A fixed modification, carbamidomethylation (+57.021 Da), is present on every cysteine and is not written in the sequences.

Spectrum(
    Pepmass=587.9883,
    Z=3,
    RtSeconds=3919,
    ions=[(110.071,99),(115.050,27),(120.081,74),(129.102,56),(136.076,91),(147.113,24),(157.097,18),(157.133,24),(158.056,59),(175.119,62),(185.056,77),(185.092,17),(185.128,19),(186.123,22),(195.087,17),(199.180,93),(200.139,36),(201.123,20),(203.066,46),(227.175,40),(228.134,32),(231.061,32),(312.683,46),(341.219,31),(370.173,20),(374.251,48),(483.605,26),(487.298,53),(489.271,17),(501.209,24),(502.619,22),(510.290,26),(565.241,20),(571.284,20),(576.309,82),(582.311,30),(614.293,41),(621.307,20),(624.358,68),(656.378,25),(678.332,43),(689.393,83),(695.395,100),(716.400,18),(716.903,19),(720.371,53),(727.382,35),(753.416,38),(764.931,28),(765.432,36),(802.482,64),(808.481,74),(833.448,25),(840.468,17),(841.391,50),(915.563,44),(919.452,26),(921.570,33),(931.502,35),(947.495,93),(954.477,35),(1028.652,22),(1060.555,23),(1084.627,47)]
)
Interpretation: [Carbamyl]-NVGHNIYILAHQLAR (0.85)
Monoisotopic mass: 1760.9434 Da | Error: -0.2 ppm | Bonds covered: 12 of 14 | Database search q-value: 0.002
Labelled peaks:
110.071 imm. H
136.076 imm. Y
158.056 b1
175.119 y1
312.683 y5^2
483.605 y12^3
487.298 y4
502.619 y13^3
565.241 b5
582.311 precursor-17^3
624.358 y5
656.378 y11^2
678.332 b6
695.395 y6
716.400 y12-17^2
716.903 y12-17^2 iso1
753.416 y13^2
808.481 y7
841.391 b7
921.570 y8
954.477 b8
1084.627 y9

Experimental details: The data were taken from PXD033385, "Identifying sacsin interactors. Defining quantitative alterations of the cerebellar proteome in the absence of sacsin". The study covers Homo sapiens and Mus musculus. Experimental condition: strain: C57BL/6; material: cerebellum; genotype: Sacs knockout; extract: whole tissue lysate (8 M urea); method: Orbitrap Exploris 480. Protease used: trypsin. The peptide ions were fragmented by HCD.